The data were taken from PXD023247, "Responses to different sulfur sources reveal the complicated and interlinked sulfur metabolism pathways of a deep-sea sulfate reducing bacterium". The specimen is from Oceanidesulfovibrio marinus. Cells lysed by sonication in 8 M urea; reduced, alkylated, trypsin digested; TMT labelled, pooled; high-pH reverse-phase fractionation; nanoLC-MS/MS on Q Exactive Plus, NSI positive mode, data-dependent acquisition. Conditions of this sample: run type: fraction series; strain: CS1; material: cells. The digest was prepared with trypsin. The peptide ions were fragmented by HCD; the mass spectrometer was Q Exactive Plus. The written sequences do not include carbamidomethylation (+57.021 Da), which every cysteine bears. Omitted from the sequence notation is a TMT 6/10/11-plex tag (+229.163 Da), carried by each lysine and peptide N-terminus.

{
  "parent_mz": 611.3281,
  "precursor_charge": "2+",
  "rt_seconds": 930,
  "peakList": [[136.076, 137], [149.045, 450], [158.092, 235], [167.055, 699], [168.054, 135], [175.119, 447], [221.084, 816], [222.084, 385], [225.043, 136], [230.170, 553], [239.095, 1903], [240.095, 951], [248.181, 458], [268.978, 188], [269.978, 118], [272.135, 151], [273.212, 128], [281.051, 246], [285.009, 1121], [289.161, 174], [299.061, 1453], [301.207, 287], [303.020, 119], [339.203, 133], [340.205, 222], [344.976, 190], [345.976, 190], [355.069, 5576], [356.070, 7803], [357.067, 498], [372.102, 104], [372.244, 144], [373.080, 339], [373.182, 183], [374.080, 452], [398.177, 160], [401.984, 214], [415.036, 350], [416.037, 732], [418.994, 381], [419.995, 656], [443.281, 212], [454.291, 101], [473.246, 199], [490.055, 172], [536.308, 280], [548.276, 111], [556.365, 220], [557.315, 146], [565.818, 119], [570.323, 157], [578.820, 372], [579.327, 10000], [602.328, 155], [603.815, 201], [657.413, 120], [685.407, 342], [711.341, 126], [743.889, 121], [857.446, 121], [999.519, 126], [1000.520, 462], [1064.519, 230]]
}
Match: AAALEM[Oxidation]TGGR (90%)
Molecular formula: C47[13C]4H89N14[15N]O17S
Mass error: +2.5 ppm
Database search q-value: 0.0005
Order not fixed by the main ion series: M6-T7
Annotation: 158.09 y1-NH3+, 175.12 y1+, 230.17 tag ion, 272.14 y3-NH3+, 273.21 a1+, 289.16 y3+, 301.21 b1+, 372.24 b2+, 373.18 y4-NH3+, 443.28 b3+, 473.25 y5-CH4SO+, 556.37 b4+, 579.33 parent-CH4SO++, 657.41 a5+, 685.41 b5+, 857.45 y9-CH4SO+